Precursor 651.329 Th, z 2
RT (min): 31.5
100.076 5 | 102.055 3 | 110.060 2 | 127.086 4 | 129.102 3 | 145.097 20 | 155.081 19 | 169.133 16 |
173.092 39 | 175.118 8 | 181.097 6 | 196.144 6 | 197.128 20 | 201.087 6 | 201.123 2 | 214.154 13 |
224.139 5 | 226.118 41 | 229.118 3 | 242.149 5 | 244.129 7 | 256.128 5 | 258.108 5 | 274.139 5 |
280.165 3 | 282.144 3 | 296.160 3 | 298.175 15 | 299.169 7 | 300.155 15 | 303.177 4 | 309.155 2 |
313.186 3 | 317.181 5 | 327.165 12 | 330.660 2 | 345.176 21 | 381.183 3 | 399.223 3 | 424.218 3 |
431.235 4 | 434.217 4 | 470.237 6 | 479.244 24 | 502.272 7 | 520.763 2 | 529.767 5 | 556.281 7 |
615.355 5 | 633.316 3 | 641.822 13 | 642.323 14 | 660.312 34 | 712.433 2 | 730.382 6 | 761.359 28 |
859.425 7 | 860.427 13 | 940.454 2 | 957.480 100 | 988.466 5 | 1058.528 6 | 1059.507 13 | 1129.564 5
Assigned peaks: 175.12 (y1 +R) | 303.18 (y2 +Q) | 434.22 (y3 +M) | 660.31 (y5 +PE) | 761.36 (y6 +T) | 381.18 (y6++) | 860.43 (y7 +V) | 957.48 (y8 +P) | 479.24 (y8++) | 1058.53 (y9 +T) | 529.77 (y9++) | 1129.56 (y10 +A) | 173.09 (b2 +AT) | 244.13 (b3 +A) | 345.18 (b4 +T) | 940.45 (y8-NH3) | 470.24 (y8-H2O++) | 520.76 (y9-H2O++) | 556.28 (y10-H2O++) | 155.08 (b2-H2O) | 226.12 (b3-H2O) | 327.17 (b4-H2O) | 424.22 (b5-H2O) | 145.10 (a2) | 317.18 (a4) | 642.32 (parent-H2O++) | 169.13 (int PV-CO) | 197.13 (int PV) | 201.12 (int VT) | 256.13 (int TAT-H2O) | 274.14 (int TAT) | 280.17 (int TPV-H2O) | 298.18 (int TPV) | 399.22 (int TPVT) | 102.06 (imm E)
Leading candidate: ATATPVTPEMQR (almost certain, 99%)
Modified residues: none
Explained intensity: 75%
Bonds covered: 9 of 11
From protein: Nebulin (NEB, P20929)
Position in protein: 8172-8183
Organism: Homo sapiens

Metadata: The biological source of the sample is Homo sapiens. Sample details: method: strong cation exchange fractionation; extract: strong cation exchange peptide fraction; fraction: SCX fraction 3. Proteins were proteolysed with trypsin. Spectra were acquired by HCD fragmentation.